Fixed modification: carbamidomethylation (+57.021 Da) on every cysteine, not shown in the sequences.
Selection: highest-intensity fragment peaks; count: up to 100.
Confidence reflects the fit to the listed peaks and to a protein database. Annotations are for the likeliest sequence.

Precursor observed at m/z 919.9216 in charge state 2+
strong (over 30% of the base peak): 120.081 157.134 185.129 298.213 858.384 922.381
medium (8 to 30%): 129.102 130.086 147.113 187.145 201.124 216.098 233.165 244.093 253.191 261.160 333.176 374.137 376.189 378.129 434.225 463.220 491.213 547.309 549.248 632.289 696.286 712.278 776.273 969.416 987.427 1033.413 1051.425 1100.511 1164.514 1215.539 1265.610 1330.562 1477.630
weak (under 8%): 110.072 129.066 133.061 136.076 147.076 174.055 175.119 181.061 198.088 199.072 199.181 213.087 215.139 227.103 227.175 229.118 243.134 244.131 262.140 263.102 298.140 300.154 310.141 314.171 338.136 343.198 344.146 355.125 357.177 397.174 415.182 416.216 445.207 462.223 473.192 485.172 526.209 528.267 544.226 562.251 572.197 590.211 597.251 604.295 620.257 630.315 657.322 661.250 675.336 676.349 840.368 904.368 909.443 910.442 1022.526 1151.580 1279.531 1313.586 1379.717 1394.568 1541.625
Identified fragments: 120.081 F immonium | 129.102 y1-H2O | 130.086 y1-NH3 | 147.113 y1 | 157.134 a2 | 185.129 b2 | 199.181 internal LL-CO | 201.124 internal DI-CO | 215.139 internal IE-CO | 227.103 internal EP | 227.175 internal LL | 229.118 internal DI | 233.165 internal LF-CO | 243.134 internal IE | 244.131 y2-H2O | 261.160 internal LF | 262.140 y2 | 263.102 internal FD | 298.213 b3 | 333.176 y3 | 344.146 internal DDI | 374.137 internal PEM[+15.9949] | 376.189 internal LFD | 378.129 internal FDD | 462.223 y4 | 491.213 internal LFDD | 526.209 y9 2+ | 549.248 y5 | 590.211 internal PEM[+15.9949]SE | 632.289 y6-CH4SO | 657.322 b6-H2O | 661.250 internal PEM[+15.9949]SEA | 675.336 b6 | 696.286 y6 | 858.384 y8-CH4SO | 904.368 y8-H2O | 922.381 y8 | 987.427 y9-CH4SO | 1033.413 y9-H2O | 1051.425 y9 | 1100.511 y10-CH4SO | 1164.514 y10 | 1215.539 y11-CH4SO | 1279.531 y11 | 1330.562 y12-CH4SO | 1394.568 y12 | 1477.630 y13-CH4SO | 1541.625 y13
Likeliest peptide: ALLFDDIEPEM[+15.9949]SEADK (99%)
Modifications: oxidation on M11 | Theoretical neutral mass: 1837.8292 Da | Precursor mass error: -0.3 ppm | Intensity explained: 71% | Backbone bonds with an ion: 13 of 15 | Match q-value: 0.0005 | Measured neutral mass: 1837.829 Da | Residues whose order the peaks leave open: A1-L2, P9-E10

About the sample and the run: Organisms in this study: Spodoptera frugiperda and Trichoplusia ni. Recorded for this sample: strain: Sf21; material: cells; extract: tryptic peptides, high pH reversed-phase prefractionated; method: MaxQuant Andromeda peak list, HCD FTMS. The protease used was trypsin. Note that fragments of known charge are reported as if singly charged.